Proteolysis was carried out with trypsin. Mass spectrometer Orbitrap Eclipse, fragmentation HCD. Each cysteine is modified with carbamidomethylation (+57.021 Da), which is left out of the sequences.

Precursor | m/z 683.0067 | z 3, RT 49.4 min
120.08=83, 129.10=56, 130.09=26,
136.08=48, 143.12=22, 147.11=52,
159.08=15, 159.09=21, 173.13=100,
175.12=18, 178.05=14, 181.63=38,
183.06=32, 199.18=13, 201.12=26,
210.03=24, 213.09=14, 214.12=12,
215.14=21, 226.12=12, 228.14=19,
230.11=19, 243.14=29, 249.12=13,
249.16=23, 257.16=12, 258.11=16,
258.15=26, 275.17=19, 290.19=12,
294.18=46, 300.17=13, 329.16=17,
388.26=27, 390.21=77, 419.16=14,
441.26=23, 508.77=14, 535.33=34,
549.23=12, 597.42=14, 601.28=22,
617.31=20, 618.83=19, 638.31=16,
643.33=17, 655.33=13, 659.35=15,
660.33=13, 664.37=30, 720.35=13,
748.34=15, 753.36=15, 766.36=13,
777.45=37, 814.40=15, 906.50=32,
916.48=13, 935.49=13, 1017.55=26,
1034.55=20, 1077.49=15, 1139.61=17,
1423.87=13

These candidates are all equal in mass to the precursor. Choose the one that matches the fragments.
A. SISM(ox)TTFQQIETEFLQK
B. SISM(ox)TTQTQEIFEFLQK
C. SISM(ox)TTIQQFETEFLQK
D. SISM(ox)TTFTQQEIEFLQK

D
How many b and y ions does each candidate match? 6 for A, 6 for B, 6 for C and 9 for D.

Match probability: 99%
Fragment matches: 173.13 -> a2; 120.08 -> imm F; 390.21 -> int(IEF); 129.10 -> y1-H2O; 147.11 -> y1; 777.45 -> y6; 535.33 -> y4; 906.50 -> y7; 664.37 -> y5; 388.26 -> y3; 201.12 -> b2; 130.09 -> y1-NH3; 258.15 -> y2-NH3; 1017.55 -> y8-NH3; 1034.55 -> y8; 275.17 -> y2; 508.77 -> y8-H2O++; 257.16 -> y2-H2O